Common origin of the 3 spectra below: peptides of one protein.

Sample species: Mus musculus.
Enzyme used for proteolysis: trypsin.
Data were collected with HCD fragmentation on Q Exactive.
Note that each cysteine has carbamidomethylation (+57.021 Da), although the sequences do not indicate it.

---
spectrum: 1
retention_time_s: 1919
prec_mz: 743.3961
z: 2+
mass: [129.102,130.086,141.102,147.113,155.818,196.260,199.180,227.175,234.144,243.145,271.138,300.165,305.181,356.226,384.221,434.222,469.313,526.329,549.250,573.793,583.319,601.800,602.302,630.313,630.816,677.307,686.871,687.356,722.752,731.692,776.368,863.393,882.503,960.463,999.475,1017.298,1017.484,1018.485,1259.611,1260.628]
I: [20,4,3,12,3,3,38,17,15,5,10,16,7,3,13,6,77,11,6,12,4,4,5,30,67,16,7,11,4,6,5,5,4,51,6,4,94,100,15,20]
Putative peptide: LLK(gg)GPSVQDEASK
Confidence: secure, 99%
Fragment matches: 129.102 -> y1-H2O; 130.086 -> y1-NH3; 147.113 -> y1; 199.180 -> a2; 227.175 -> b2; 234.144 -> y2; 300.165 -> int K(gg)G; 305.181 -> y3; 356.226 -> int LK(gg); 434.222 -> y4; 469.313 -> b3; 526.329 -> b4; 549.250 -> y5; 630.313 -> y11²⁺; 677.307 -> y6; 776.368 -> y7; 960.463 -> y9; 999.475 -> y10-H2O; 1017.484 -> y10; 1018.485 -> y10+i; 1259.611 -> y11

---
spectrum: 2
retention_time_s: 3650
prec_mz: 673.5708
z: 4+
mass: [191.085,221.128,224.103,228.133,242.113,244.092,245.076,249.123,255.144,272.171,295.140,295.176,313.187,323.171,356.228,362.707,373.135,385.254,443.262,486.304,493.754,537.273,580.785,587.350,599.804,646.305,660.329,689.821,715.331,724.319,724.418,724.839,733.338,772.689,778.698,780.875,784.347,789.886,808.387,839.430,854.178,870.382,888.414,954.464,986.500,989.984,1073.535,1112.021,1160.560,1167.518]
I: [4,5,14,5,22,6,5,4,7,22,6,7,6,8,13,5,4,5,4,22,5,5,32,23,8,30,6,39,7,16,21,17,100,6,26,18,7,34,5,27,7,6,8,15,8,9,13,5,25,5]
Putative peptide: GPSVQDEASK(gg)LSSMSSFDHTTLPR
Confidence: secure, 99%
Fragment matches: 224.103 -> b3-H2O; 228.133 -> int VQ; 242.113 -> b3; 244.092 -> int QD; 245.076 -> int DE; 255.144 -> y2-NH3; 272.171 -> y2; 323.171 -> b4-H2O; 356.228 -> int K(gg)L; 362.707 -> y6²⁺; 373.135 -> int QDE; 385.254 -> y3; 443.262 -> int SK(gg)L; 486.304 -> y4; 493.754 -> y8²⁺; 537.273 -> y9²⁺; 580.785 -> y10²⁺; 587.350 -> y5; 646.305 -> y11²⁺; 660.329 -> y17³⁺; 689.821 -> y12²⁺; 724.418 -> y6; 733.338 -> y13²⁺; 780.875 -> y14-H2O²⁺; 784.347 -> b8; 789.886 -> y14²⁺; 839.430 -> y7; 954.464 -> y16²⁺; 986.500 -> y8; 989.984 -> y17²⁺; 1073.535 -> y9; 1112.021 -> y19²⁺; 1160.560 -> y10; 1167.518 -> y20-NH3²⁺

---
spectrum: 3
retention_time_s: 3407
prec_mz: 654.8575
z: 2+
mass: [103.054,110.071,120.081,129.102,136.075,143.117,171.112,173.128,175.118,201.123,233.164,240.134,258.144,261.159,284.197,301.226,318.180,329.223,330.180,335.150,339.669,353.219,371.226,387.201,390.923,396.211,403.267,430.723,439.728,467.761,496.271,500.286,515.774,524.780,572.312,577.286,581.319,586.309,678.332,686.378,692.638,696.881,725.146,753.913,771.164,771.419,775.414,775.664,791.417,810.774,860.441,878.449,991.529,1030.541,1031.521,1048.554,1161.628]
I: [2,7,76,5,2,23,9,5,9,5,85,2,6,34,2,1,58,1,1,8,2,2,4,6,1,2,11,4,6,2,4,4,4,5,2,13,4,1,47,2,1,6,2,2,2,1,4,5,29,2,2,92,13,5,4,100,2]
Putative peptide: FLGLSLTK(gg)CR
Confidence: secure, 99%
Fragment matches: 120.081 -> imm(F); 143.117 -> int LG-CO; 171.112 -> int LG; 173.128 -> int LS-CO; 175.118 -> y1; 201.123 -> int LS; 233.164 -> a2; 240.134 -> int GLS-H2O; 258.144 -> int GLS; 261.159 -> b2; 284.197 -> int LGL; 318.180 -> b3; 335.150 -> y2; 371.226 -> int LGLS; 396.211 -> y5²⁺; 430.723 -> y6-H2O²⁺; 439.728 -> y6²⁺; 496.271 -> y7²⁺; 500.286 -> b5-H2O; 515.774 -> y8-H2O²⁺; 524.780 -> y8²⁺; 572.312 -> y9-H2O²⁺; 577.286 -> y3; 581.319 -> y9²⁺; 678.332 -> y4; 791.417 -> y5; 860.441 -> y6-H2O; 878.449 -> y6; 991.529 -> y7; 1030.541 -> y8-H2O; 1031.521 -> y8-NH3; 1048.554 -> y8; 1161.628 -> y9

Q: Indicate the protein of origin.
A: Cis-aconitate decarboxylase (Acod1, P54987).

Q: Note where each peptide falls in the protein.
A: FLGLSLTKCR (176-185), LLKGPSVQDEASK (458-470), GPSVQDEASKLSSMSSFDHTTLPR (461-484).

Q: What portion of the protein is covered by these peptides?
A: In residues: 37 of 488, or 8%.